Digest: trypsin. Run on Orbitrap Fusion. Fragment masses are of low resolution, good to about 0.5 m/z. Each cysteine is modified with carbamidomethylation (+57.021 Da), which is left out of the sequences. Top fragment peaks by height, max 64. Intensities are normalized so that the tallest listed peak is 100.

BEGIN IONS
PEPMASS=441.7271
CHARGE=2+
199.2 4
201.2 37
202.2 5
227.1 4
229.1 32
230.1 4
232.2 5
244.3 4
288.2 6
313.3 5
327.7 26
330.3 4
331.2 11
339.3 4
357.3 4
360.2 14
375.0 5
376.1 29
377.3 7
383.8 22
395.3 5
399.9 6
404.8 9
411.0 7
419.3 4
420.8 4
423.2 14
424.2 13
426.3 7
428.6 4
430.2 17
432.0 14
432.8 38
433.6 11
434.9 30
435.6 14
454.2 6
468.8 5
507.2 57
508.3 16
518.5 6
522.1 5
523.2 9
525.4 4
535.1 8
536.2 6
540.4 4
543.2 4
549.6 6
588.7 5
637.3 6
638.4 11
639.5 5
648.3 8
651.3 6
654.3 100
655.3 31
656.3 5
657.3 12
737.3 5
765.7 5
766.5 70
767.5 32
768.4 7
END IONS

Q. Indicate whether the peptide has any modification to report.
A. None to report.

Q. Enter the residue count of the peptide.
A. Its length is 7 residues.

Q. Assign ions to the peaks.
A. 232.2 -> y(2) +GR; 360.2 -> y(3) +Q; 507.2 -> y(4) +F; 654.3 -> y(5) +F; 327.7 -> y(5) 2+; 229.1 -> b(2) +DL; 376.1 -> b(3) +F; 523.2 -> b(4) +F; 651.3 -> b(5) +Q; 637.3 -> y(5)-NH3; 201.2 -> a(2); 432.8 -> parent-H2O 2+; 377.3 -> b(3) iso1; 508.3 -> y(4) iso1; 655.3 -> y(5) iso1

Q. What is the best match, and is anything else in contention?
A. DLFFQGR
Probability: 99%

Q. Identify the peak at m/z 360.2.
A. Peak m/z 360.2 -> y(3): the last 3 residues (QGR), charge 1+.

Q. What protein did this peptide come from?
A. Uncharacterized protein (KP509_14G009900, A0A8T2TAJ7), residues 46 to 52 (shared; other genes: 3).

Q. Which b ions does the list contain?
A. b2, b3, b4 and b5.